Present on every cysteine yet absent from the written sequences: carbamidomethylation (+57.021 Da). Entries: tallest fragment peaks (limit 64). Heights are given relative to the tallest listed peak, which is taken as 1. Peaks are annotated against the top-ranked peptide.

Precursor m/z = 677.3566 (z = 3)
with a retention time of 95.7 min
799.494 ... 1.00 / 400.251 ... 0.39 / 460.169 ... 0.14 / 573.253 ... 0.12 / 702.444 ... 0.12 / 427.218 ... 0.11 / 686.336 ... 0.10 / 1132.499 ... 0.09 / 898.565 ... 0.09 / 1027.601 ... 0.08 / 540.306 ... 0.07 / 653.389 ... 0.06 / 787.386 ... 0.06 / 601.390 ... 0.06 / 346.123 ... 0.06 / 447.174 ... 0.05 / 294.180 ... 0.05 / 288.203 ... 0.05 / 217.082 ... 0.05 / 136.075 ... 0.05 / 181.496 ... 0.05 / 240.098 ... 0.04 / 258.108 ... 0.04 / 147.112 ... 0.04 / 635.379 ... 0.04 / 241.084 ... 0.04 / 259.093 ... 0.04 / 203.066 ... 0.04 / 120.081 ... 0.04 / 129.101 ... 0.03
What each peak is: 147.112 -> y1, 601.390 -> y5, 702.444 -> y6, 799.494 -> y7, 400.251 -> y7^2, 898.565 -> y8, 1027.601 -> y9, 203.066 -> b2, 460.169 -> b4, 573.253 -> b5, 686.336 -> b6, 787.386 -> b7, 1132.499 -> b10, 129.101 -> y1-H2O, 217.082 -> internal-SE, 240.098 -> internal-EQ-H2O, 241.084 -> internal-EE-H2O, 258.108 -> internal-EQ, 259.093 -> internal-EE, 346.123 -> internal-SEE, 427.218 -> internal-EVPT, 447.174 -> internal-TSEE, 540.306 -> internal-PTIDL, 653.389 -> internal-PTIDLL
Top hit: SDEQILTSEEVPTIDLLK
Confidence: 99%
Matched intensity: 92% | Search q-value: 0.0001 | Residues the ladder does not order: S1-D2, E3-Q4, S8-E9, I14-L17

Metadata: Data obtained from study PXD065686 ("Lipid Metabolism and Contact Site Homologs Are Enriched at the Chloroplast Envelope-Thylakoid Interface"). Sampled organism(s): Lathyrus oleraceus. Recorded for this sample: material: chloroplast membrane fraction; extract: sucrose gradient membrane fraction, in-gel tryptic digest. Peptides were produced with trypsin as the protease. Spectrometer: Orbitrap Eclipse.